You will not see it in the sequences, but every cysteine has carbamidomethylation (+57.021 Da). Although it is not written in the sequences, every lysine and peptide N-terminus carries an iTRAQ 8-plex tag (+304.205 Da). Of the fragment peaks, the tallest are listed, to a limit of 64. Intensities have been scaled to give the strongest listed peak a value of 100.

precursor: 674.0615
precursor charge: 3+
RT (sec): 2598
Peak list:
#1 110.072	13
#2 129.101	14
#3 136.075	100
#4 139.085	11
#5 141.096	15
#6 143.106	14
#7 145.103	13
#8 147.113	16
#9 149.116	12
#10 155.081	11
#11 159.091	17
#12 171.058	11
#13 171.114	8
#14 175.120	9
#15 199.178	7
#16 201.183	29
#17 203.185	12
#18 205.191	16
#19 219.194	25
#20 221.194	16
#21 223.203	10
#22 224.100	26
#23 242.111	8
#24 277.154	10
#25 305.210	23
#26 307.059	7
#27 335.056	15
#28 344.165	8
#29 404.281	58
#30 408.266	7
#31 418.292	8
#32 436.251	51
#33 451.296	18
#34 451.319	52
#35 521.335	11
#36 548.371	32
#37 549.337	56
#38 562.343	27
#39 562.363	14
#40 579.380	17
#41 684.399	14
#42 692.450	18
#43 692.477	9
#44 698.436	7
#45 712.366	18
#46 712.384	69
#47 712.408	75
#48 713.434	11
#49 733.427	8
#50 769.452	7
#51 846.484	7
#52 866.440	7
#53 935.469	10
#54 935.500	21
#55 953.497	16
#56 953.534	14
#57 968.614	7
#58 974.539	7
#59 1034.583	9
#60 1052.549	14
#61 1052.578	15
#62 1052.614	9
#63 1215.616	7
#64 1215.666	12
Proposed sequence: MLYPGSVYLLQK
P(correct): 99%
Alternatives: none
Molecular formula: C81[13C]14H154N20[15N]2O23S
Mass error: -3.0 ppm
Backbone bonds with an ion: 9 of 11
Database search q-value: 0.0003
From protein: Phosphatidylserine lipase ABHD16A (ABHD16A, A0ABI7ZHX2)
Taxon: Felis catus
Measured neutral mass: 2019.163 Da
Order not fixed by the main ion series: P4-S6
Peak annotations:
451.319 y1
579.380 y2
692.450 y3
968.614 y5
436.251 b1
549.337 b2
712.408 b3
953.497 b6
1052.578 b7
1215.616 b8
562.343 y2-17
935.500 b6-18
1034.583 b7-18
408.266 a1
521.335 a2
684.399 a3
155.081 int. PG
242.111 int. PGS
277.154 int. LY
136.075 Y immonium

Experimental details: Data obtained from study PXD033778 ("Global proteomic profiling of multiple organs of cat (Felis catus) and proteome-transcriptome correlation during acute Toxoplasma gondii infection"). This sample is of Felis catus origin. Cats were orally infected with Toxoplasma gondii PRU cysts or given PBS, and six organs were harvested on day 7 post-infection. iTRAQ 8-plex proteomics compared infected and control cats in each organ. Experimental condition: time: 7 days post-infection. Digestion: trypsin. The mass spectrometer used for acquisition was TripleTOF 5600.